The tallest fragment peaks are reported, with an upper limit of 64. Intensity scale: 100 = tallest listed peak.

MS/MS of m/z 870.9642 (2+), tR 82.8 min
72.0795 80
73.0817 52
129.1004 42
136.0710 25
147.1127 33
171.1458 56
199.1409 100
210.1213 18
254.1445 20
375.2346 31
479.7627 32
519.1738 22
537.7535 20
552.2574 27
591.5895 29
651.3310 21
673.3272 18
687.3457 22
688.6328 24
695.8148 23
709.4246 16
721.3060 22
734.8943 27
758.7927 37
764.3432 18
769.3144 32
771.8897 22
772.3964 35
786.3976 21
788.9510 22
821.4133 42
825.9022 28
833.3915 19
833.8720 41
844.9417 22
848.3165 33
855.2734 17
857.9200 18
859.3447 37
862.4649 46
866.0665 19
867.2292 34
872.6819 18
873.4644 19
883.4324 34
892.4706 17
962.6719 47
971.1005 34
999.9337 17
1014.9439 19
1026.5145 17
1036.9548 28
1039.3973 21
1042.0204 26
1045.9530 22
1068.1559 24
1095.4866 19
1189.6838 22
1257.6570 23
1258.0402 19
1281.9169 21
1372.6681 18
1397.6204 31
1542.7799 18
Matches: not identified

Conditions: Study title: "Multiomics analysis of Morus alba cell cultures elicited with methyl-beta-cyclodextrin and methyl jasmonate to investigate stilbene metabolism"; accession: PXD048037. Species sampled: Morus alba. Recorded for this sample: material: suspension culture cells; extract: total protein, phenol extraction, tryptic digest; treatment: control (unelicited); time: 72 h. Digested with trypsin. Fragmentation: CID; instrument: 6550 iFunnel Q-TOF LC/MS.